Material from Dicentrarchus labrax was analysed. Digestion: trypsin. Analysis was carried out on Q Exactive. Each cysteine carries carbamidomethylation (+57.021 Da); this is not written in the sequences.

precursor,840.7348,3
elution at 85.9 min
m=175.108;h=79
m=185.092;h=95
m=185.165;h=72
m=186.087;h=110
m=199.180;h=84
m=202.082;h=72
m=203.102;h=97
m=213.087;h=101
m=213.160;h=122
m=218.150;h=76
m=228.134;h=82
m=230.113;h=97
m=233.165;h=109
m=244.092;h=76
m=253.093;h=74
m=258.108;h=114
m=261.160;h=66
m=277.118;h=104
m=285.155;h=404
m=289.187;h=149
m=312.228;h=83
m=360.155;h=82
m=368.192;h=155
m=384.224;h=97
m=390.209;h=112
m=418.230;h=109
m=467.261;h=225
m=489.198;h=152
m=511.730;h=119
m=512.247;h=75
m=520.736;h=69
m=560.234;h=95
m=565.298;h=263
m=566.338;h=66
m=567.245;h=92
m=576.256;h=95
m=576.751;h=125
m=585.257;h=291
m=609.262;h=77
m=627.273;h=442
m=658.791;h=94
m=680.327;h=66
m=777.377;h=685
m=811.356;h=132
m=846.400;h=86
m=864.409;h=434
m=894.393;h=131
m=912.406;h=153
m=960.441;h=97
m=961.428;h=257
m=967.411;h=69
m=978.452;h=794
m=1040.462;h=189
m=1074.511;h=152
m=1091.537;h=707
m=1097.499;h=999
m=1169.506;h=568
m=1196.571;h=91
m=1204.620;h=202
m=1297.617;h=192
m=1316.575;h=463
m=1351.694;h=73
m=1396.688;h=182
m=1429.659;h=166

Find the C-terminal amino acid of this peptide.
K = lysine.

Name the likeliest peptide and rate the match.
1) TTATHDPSTQEFIINSPDFEAAK (99%)

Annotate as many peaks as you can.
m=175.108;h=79 a2
m=185.092;h=95 b2-H2O
m=185.165;h=72 ?
m=186.087;h=110 ?
m=199.180;h=84 ?
m=202.082;h=72 internal NS
m=203.102;h=97 b2
m=213.087;h=101 internal DP
m=213.160;h=122 ?
m=218.150;h=76 y2
m=228.134;h=82 internal IN
m=230.113;h=97 internal TQ
m=233.165;h=109 internal FI-CO
m=244.092;h=76 ?
m=253.093;h=74 internal HD
m=258.108;h=114 internal QE
m=261.160;h=66 internal FI
m=277.118;h=104 internal EF
m=285.155;h=404 ?
m=289.187;h=149 y3
m=312.228;h=83 ?
m=360.155;h=82 internal PDF
m=368.192;h=155 ?
m=384.224;h=97 ?
m=390.209;h=112 ?
m=418.230;h=109 y4
m=467.261;h=225 ?
m=489.198;h=152 internal PDFE
m=511.730;h=119 b10-H2O^2
m=512.247;h=75 b5
m=520.736;h=69 b10^2
m=560.234;h=95 internal PDFEA
m=565.298;h=263 y5
m=566.338;h=66 ?
m=567.245;h=92 ?
m=576.256;h=95 b11-H2O^2
m=576.751;h=125 ?
m=585.257;h=291 b11^2
m=609.262;h=77 b6-H2O
m=627.273;h=442 b6
m=658.791;h=94 b12^2
m=680.327;h=66 y6
m=777.377;h=685 y7
m=811.356;h=132 b8
m=846.400;h=86 y8-H2O
m=864.409;h=434 y8
m=894.393;h=131 b9-H2O
m=912.406;h=153 b9
m=960.441;h=97 y9-H2O
m=961.428;h=257 y9-NH3
m=967.411;h=69 ?
m=978.452;h=794 y9
m=1040.462;h=189 b10
m=1074.511;h=152 y10-NH3
m=1091.537;h=707 y10
m=1097.499;h=999 ?
m=1169.506;h=568 b11
m=1196.571;h=91 ?
m=1204.620;h=202 y11
m=1297.617;h=192 ?
m=1316.575;h=463 b12
m=1351.694;h=73 y12
m=1396.688;h=182 ?
m=1429.659;h=166 b13

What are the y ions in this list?
y2, y3, y4, y5, y6, y7, y8, y9, y10, y11 and y12.

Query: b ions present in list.
b2, b5, b6, b8, b9, b10, b11, b12 and b13.